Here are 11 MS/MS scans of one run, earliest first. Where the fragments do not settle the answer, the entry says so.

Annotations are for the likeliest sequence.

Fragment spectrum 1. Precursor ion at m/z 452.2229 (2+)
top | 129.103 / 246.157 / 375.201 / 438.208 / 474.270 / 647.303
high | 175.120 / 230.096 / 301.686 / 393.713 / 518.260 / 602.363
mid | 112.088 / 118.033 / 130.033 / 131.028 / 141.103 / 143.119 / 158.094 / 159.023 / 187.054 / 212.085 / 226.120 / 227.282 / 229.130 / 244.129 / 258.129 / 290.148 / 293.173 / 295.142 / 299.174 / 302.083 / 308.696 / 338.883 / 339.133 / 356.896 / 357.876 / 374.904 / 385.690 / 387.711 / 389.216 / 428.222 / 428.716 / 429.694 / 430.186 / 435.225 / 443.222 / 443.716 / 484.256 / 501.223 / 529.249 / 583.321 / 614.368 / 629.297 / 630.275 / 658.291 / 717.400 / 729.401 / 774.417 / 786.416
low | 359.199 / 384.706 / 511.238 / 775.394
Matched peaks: nothing assigned
Match: not identified
Neutral mass: 902.431 Da

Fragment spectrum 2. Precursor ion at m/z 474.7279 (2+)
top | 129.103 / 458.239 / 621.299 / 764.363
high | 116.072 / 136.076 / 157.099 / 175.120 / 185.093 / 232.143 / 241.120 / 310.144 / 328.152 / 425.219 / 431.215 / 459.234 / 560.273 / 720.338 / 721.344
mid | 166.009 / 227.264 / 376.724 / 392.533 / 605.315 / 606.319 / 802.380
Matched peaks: [(136.076, "Imm-Y"), (157.099, "a2"), (175.120, "y1"), (185.093, "b2"), (232.143, "y2"), (241.120, "int(PE[+14.0157])"), (310.144, "b3-H2O"), (328.152, "b3"), (431.215, "y7²⁺"), (458.239, "y4"), (621.299, "y5"), (764.363, "y6")]
Match: SPE[+14.0157]YPEGR (0.90)
Intensity explained: 55%
Protein match: Acetyl-CoA carboxylase 1 (ACACA, Q13085)
Residues: 1668-1675
Neutral mass: 947.441 Da

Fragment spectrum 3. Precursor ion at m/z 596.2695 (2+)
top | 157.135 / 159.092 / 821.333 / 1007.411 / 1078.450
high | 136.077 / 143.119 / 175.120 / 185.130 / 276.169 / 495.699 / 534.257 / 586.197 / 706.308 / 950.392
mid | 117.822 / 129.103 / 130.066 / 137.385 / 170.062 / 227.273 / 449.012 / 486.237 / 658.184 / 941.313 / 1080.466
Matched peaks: [(157.135, "a2"), (159.092, "Imm-W"), (175.120, "y1"), (185.130, "b2"), (276.169, "y2"), (486.237, "b4"), (495.699, "y7-NH3²⁺"), (534.257, "y4"), (706.308, "y5"), (821.333, "y6"), (1007.411, "y7"), (1078.450, "y8")]
Match: IAWDD[+57.0215]EETR (0.70)
Neutral mass: 1190.524 Da

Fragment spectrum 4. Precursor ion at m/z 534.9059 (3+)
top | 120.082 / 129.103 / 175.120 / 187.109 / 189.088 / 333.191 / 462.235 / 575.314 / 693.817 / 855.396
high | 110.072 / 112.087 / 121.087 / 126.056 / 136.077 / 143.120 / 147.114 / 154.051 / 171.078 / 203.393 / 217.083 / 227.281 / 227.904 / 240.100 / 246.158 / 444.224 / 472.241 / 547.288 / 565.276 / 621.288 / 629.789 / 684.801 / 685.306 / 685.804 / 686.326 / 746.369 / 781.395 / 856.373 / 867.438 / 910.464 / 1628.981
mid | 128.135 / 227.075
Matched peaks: [(112.087, "Imm-R-NH3"), (120.082, "Imm-F"), (175.120, "y1"), (189.088, "a2"), (217.083, "b2"), (246.158, "y2"), (333.191, "y3"), (444.224, "y4-H2O"), (462.235, "y4"), (565.276, "y9²⁺"), (575.314, "y5"), (621.288, "y10-NH3²⁺"), (629.789, "y10²⁺"), (684.801, "y11-H2O²⁺"), (685.306, "y11-NH3²⁺"), (685.804, "y11-NH3²⁺+i"), (693.817, "y11²⁺")]
Match: SEQEFQEQLESAR plus a sodium ion in place of a proton (+21.982 Da), site not determined (0.90)
Protein match: Methylcrotonoyl-CoA carboxylase subunit alpha, mitochondrial (MCCC1, Q96RQ3)
Residues: 220-232
Neutral mass: 1601.696 Da

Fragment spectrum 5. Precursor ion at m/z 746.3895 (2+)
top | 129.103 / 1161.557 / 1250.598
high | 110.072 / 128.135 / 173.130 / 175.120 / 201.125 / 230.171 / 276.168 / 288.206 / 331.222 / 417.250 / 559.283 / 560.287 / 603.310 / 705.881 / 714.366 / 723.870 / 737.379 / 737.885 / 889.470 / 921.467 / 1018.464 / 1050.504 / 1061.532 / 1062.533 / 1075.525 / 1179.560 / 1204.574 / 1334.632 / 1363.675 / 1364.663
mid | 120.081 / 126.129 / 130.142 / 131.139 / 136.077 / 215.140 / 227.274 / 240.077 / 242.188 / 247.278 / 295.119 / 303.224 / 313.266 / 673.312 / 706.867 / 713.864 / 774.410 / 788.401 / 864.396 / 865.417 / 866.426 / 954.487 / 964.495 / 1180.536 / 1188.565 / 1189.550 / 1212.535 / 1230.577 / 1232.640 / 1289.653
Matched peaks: [(120.081, "Imm-F"), (175.120, "y1"), (242.188, "b2"), (417.250, "y3"), (737.379, "precursor-H2O²⁺"), (737.885, "precursor-NH3²⁺"), (774.410, "y6"), (921.467, "y7"), (1050.504, "y8"), (1075.525, "b9"), (1161.557, "y9-H2O"), (1179.560, "y9"), (1250.598, "y10"), (1363.675, "y11")]
Match: KIAEEFEVELER (0.99)
Intensity explained: 32%
Protein match: Pyruvate carboxylase, mitochondrial (PC, P11498)
Residues: 1043-1054
Neutral mass: 1490.764 Da

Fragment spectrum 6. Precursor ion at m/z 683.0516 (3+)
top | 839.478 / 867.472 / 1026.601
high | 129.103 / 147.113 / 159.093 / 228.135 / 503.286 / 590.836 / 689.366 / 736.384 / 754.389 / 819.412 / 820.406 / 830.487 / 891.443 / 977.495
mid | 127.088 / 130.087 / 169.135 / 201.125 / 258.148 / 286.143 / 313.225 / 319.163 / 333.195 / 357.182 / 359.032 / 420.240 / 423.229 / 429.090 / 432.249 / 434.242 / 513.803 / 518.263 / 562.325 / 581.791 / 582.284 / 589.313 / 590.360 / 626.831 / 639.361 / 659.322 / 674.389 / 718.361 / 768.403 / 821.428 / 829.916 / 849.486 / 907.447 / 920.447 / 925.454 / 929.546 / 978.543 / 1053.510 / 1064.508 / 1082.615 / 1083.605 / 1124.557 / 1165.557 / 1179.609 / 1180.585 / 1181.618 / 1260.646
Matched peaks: nothing assigned
Match: no confident match
Neutral mass: 2046.133 Da

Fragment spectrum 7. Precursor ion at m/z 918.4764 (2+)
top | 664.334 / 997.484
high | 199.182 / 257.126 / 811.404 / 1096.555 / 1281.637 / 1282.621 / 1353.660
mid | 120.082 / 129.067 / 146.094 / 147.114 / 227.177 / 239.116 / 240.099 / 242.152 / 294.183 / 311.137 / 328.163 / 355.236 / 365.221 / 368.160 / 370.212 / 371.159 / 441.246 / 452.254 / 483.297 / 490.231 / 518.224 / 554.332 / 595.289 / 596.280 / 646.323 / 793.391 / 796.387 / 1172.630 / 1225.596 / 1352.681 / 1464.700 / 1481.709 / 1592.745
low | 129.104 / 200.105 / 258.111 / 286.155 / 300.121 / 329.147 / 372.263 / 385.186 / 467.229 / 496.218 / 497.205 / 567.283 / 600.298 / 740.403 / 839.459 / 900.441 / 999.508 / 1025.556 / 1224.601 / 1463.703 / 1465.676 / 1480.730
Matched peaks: [(120.082, "Imm-F"), (129.067, "int(AG)"), (129.104, "y1-H2O"), (147.114, "y1"), (199.182, "a2"), (200.105, "int(QA)"), (227.177, "b2"), (242.152, "int(IQ)"), (257.126, "int(QQ)"), (258.111, "int(AGQ[+0.9840])"), (286.155, "int(VW)"), (294.183, "y2"), (300.121, "int(PDS)"), (328.163, "int(QQA)"), (355.236, "b3"), (365.221, "y3"), (370.212, "int(IQQ)"), (371.159, "int(PDSA)"), (385.186, "int(QQAG)"), (441.246, "int(IQQA)"), (452.254, "y4"), (483.297, "b4"), (554.332, "b5"), (567.283, "y5"), (646.323, "y6-H2O"), (664.334, "y6"), (740.403, "b7"), (793.391, "y7-H2O"), (796.387, "y14-H2O²⁺"), (811.404, "y7"), (839.459, "b8"), (997.484, "y8"), (1025.556, "b9"), (1096.555, "y9"), (1172.630, "b10"), (1225.596, "y10"), (1282.621, "y11"), (1353.660, "y12"), (1463.703, "y13-H2O"), (1464.700, "y13-NH3"), (1481.709, "y13"), (1592.745, "y14-NH3")]
Match: IIQQAGQ[+0.9840]VWFPDSAFK (0.99)
Intensity explained: 81%
Protein match: Acetyl-CoA carboxylase 1 (ACACA, Q13085)
Residues: 2010-2025
Neutral mass: 1834.938 Da

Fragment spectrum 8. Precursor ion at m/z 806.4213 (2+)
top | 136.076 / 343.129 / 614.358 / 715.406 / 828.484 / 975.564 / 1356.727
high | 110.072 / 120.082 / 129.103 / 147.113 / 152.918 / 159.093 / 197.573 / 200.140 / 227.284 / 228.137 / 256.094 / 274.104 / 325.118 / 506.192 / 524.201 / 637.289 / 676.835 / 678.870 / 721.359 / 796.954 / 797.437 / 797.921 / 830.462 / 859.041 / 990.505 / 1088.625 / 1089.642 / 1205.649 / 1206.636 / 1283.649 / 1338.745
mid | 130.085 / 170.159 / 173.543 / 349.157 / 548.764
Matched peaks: [(120.082, "Imm-F"), (129.103, "y1-H2O"), (130.085, "y1-NH3"), (136.076, "Imm-Y"), (147.113, "y1"), (256.094, "b2-H2O"), (274.104, "b2"), (343.129, "b3-H2O"), (506.192, "b4-H2O"), (524.201, "b4"), (614.358, "y6"), (637.289, "b5"), (715.406, "y7"), (797.921, "precursor-NH3²⁺"), (828.484, "y8"), (975.564, "y9"), (1088.625, "y10"), (1338.745, "y12")]
Match: [+57.0215]-DTSYLFITGPDVVK (0.35); alternatively D[+57.0215]TSYLFITGPDVVK (0.35)
Neutral mass: 1610.828 Da

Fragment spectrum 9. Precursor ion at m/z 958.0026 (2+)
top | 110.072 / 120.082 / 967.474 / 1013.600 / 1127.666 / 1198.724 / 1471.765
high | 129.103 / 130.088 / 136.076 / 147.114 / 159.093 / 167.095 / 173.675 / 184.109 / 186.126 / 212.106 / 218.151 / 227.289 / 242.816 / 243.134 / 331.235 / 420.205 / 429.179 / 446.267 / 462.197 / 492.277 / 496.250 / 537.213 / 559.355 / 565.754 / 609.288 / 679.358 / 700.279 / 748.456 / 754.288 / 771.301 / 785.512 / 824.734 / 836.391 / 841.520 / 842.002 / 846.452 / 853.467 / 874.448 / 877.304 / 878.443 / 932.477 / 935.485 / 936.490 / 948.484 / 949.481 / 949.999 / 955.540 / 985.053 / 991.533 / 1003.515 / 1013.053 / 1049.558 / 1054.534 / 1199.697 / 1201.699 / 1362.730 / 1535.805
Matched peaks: [(129.103, "y1-H2O"), (130.088, "y1-NH3"), (136.076, "Imm-Y"), (147.114, "y1"), (184.109, "a2"), (212.106, "b2"), (218.151, "y2"), (331.235, "y3"), (446.267, "y4"), (537.213, "b5-NH3"), (559.355, "y5"), (700.279, "b6-NH3"), (771.301, "b7-NH3"), (785.512, "y7"), (949.481, "precursor-NH3²⁺"), (1127.666, "y10"), (1198.724, "y11")]
Match: PNNNNYANVELILDIAK (0.99)
Intensity explained: 31%
Protein match: Acetyl-CoA carboxylase 1 (ACACA, Q13085)
Residues: 182-198
Neutral mass: 1913.991 Da

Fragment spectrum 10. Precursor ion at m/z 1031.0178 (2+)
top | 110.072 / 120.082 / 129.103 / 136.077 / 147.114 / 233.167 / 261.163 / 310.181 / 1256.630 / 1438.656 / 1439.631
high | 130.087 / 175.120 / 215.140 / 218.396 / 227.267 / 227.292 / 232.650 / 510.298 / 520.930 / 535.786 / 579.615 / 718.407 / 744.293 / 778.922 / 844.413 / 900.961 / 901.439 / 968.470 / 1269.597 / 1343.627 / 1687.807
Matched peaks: [(120.082, "Imm-F"), (129.103, "y1-H2O"), (130.087, "y1-NH3"), (136.077, "Imm-Y"), (147.114, "y1"), (215.140, "int(LT)"), (233.167, "a2"), (261.163, "b2"), (310.181, "y2"), (510.298, "y4"), (844.413, "y14²⁺"), (900.961, "y15²⁺"), (1256.630, "y10"), (1438.656, "b12"), (1687.807, "y14")]
Match: LFLTNESGYYLDISLYK with a sodium ion in place of a proton (+21.982 Da); the site is not settled (0.45); alternatively LFITNESGYYLDISLYK, carrying a sodium ion in place of a proton (+21.982 Da) at an undetermined site (0.45)
Neutral mass: 2060.021 Da

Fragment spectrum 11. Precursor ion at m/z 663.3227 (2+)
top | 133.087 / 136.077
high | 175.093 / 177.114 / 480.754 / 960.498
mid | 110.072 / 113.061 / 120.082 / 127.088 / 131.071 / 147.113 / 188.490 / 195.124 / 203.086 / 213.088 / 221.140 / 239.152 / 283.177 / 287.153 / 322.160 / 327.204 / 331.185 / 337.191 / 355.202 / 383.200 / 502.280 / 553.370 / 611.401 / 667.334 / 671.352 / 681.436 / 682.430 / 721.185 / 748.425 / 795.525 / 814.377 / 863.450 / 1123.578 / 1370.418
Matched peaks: [(110.072, "Imm-H"), (120.082, "Imm-F"), (136.077, "Imm-Y"), (147.113, "y1"), (175.093, "a2"), (203.086, "b2"), (480.754, "y8²⁺"), (502.280, "y4"), (748.425, "y6"), (863.450, "y7"), (960.498, "y8"), (1123.578, "y9")]
Match: AMYPDVFAHFK (0.99)
Intensity explained: 38%
Protein match: Pyruvate carboxylase, mitochondrial (PC, P11498)
Residues: 1011-1021
Neutral mass: 1324.631 Da

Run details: organism=Homo sapiens. Sample conditions: material: RNA pull-down eluate; treatment: bait: biotinylated antisense HILPS RNA (control). Digestion was done with trypsin. The peptide ions were fragmented by HCD; the mass spectrometer was Q Exactive.